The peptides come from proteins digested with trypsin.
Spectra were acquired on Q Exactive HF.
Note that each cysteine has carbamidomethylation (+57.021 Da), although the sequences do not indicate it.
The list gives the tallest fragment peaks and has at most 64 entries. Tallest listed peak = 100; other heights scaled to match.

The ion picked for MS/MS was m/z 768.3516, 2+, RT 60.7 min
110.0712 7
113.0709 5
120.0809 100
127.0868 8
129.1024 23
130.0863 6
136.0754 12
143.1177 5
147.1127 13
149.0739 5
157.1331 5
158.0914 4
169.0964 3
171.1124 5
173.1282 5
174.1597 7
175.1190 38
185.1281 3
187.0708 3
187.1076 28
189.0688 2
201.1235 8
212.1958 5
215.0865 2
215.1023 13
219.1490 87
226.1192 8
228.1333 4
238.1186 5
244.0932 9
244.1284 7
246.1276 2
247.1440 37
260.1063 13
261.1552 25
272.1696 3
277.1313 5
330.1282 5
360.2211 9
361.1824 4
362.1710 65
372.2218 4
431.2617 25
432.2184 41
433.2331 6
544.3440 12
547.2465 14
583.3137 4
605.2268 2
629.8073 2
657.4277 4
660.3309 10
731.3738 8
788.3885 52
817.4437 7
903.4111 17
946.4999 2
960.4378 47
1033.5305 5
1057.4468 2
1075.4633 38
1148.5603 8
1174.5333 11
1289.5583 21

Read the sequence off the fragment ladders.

For precursor m/z 768.3516 and charge 2+: neutral mass 1534.689 Da.

y-ion series, C-terminus onward, starting at 19.018 (water plus a proton):
y1 175.1190: +156.1012 = R
y? 361.1824: +186.0634 = a gap that fits W, or A + D, or E + G (order open)
y? 432.2184: +71.0360 = A
y? 547.2465: +115.0281 = D
y? 660.3309: +113.0844 = L/I
y? 731.3738: +71.0429 = A
y? 788.3885: +57.0147 = G
y? 903.4111: +115.0226 = possibly D
y? 960.4378: +57.0267 = G
y? 1075.4633: +115.0255 = D
y? 1174.5333: +99.0700 = V
y? 1289.5583: +115.0250 = D
The gap from the last y ion to the whole peptide (MH+) is 246.14, which corresponds to a gap that fits F + V (order open)

b ladder as read from the N-terminus, with a proton (1.007) as the base:
b2 247.1440: +246.1367 = a gap that fits F + V (order open)
b3 362.1710: +115.0270 = D

Result: {246.1367}DVDG{115.0226}GALDA{186.0634}R, incomplete where a mass is shown. L = Leu or Ile.

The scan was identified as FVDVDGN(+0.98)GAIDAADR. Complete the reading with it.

The gap of 246.1367 is FV, calculated 246.137.
The gap of 115.0226 is N(+0.98), calculated 115.027.
The gap of 186.0634 is AD, calculated 186.064.
The whole peptide comes to 1534.690 Da, against 1534.689 measured.

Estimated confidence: 99%
Ion assignments:
175.12  y1 +R
361.18  y3 +AD
432.22  y4 +A
547.25  y5 +D
660.33  y6 +I
731.37  y7 +A
788.39  y8 +G
903.41  y9 +N(+0.98)
960.44  y10 +G
1075.46  y11 +D
1174.53  y12 +V
1289.56  y13 +D
247.14  b2 +FV
362.17  b3 +D
158.09  y1-17
1057.45  y11-18
219.15  a2
157.13  internal-AI-28
185.13  internal-AI
187.07  internal-DA
187.11  internal-VD-28
215.10  internal-VD
244.09  internal-N(+0.98)GA
330.13  internal-DVD
120.08  F immonium